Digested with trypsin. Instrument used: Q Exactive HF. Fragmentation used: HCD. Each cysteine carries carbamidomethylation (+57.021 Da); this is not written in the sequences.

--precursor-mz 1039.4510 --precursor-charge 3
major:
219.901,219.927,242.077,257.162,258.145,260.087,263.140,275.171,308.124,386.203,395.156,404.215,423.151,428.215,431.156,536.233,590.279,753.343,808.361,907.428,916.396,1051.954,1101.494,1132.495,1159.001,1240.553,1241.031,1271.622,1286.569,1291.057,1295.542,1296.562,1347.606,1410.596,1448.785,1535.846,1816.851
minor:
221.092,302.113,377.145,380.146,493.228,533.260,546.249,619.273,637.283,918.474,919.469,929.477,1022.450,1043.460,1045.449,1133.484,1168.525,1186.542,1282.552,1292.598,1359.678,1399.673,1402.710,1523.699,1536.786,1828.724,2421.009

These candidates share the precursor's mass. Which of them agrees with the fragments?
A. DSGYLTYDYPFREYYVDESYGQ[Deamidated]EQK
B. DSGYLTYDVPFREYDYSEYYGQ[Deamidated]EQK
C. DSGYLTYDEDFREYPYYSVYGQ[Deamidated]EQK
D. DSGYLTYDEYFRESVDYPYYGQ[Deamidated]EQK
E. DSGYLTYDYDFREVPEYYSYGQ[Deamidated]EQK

Candidate B.

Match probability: 0.99
Fragment ions: y2 = 275.171 | y3 = 404.215 | y4 = 533.260 | y5 = 590.279 | y6 = 753.343 | y7 = 916.396 | y8 = 1045.449 | y9 = 1132.495 | y10 = 1295.542 | y16^2 = 1051.954 | y17^2 = 1101.494 | y18^2 = 1159.001 | y20^2 = 1291.057 | y21^2 = 1347.606 | b3 = 260.087 | b4 = 423.151 | b5 = 536.233 | b6 = 637.283 | y2-18 = 257.162 | y2-17 = 258.145 | y3-18 = 386.203 | y20-17^2 = 1282.552 | b3-18 = 242.077 | b6-18 = 619.273 | a4 = 395.156 | internal-GY = 221.092 | internal-SGY = 308.124 | internal-TYD = 380.146 | internal-LTYD = 493.228 | internal-PFREYD = 808.361